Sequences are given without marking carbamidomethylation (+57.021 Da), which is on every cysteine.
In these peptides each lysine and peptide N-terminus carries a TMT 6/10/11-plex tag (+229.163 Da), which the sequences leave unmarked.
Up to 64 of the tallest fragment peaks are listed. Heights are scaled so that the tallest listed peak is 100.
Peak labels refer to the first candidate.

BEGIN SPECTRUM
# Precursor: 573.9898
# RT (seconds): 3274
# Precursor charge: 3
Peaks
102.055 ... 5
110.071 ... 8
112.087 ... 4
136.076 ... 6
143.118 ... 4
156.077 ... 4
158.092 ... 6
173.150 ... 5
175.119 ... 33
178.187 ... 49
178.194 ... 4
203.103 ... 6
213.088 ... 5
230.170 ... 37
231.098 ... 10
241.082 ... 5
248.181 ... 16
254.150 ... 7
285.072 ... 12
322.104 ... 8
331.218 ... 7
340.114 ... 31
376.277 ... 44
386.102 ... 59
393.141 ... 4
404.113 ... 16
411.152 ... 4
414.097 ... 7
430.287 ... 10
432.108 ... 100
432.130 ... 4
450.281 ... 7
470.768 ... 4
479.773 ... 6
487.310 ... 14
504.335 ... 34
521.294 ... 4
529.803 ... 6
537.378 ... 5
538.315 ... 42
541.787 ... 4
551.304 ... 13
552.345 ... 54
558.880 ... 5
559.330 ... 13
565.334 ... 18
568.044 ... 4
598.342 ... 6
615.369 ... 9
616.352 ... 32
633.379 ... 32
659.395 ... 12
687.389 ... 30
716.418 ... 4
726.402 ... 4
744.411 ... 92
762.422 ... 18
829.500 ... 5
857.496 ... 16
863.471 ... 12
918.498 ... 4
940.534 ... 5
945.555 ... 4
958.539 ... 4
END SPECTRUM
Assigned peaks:
* 376.277 = y1
* 504.335 = y2
* 633.379 = y3
* 762.422 = y4
* 863.471 = y5
* 331.218 = b1
* 430.287 = b2
* 559.330 = b3
* 616.352 = b4
* 687.389 = b5
* 744.411 = b6
* 857.496 = b7
* 958.539 = b8
* 487.310 = y2-NH3
* 615.369 = y3-H2O
* 479.773 = y6-H2O^2
* 598.342 = b4-H2O
* 726.402 = b6-H2O
* 940.534 = b8-H2O
* 659.395 = a5
* 716.418 = a6
* 829.500 = a7
* 102.055 = imm E
* 230.170 = whole tag
Candidates, best first:
1. TVEGAGLTEEQK (secure)
Mods: only the fixed ones
Calculated monoisotopic mass: 1718.9456 Da
Precursor error: +1.1 ppm
Matched intensity: 43%
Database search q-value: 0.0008
Protein's organism: Homo sapiens
Neutral mass: 1718.948 Da

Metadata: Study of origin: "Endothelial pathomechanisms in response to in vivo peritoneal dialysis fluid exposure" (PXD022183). Sample species: Homo sapiens. The study examines how exposure to conventional glucose-based peritoneal dialysis fluid changes the proteome of peritoneal vascular endothelium. Omental arterioles were micro-dissected from biopsies of children on peritoneal dialysis and of age-matched controls with normal renal function, then compared by TMT multiplexed proteomics; a parallel in vitro endothelial cell model tested dialysis fluid with and without alanyl-glutamine. The proteins were cleaved with trypsin. The peptide ions were fragmented by HCD; the mass spectrometer was Q Exactive.